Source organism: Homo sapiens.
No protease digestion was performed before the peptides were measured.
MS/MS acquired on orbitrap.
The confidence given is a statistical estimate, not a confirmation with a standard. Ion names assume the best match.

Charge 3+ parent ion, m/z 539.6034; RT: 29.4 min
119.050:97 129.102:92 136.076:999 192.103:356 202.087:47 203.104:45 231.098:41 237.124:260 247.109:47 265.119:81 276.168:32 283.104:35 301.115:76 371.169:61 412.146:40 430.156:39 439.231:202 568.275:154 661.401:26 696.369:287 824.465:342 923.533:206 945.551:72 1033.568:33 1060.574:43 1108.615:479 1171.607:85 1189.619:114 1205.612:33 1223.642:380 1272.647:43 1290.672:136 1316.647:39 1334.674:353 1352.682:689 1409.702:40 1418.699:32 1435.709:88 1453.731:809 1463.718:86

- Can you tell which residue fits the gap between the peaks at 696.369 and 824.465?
  Gap 128.096: lysine (K), residue mass 128.095.

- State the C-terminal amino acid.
  Residue: tyrosine (Y).

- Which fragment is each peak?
  439.231 y3, 568.275 y4, 696.369 y5, 824.465 y6, 923.533 y7, 1108.615 y9, 1223.642 y10, 1352.682 y11, 1453.731 y12, 265.119 b2, 1435.709 b12, 1334.674 y11-H2O, 247.109 b2-H2O, 1418.699 b12-NH3, 237.124 a2, 203.104 int TE-CO, 231.098 int TE, 301.115 int DGQ, 430.156 int EDGQ, 136.076 immonium Y

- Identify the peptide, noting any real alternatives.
  #1 YTEDGQVKKETRY 99%

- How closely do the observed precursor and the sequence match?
  Referenced to the computed m/z of 539.6020, the error is +2.6 ppm.

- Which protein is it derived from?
  Transmembrane protein 43 (TMEM43, Q9BTV4), residues 133 to 145.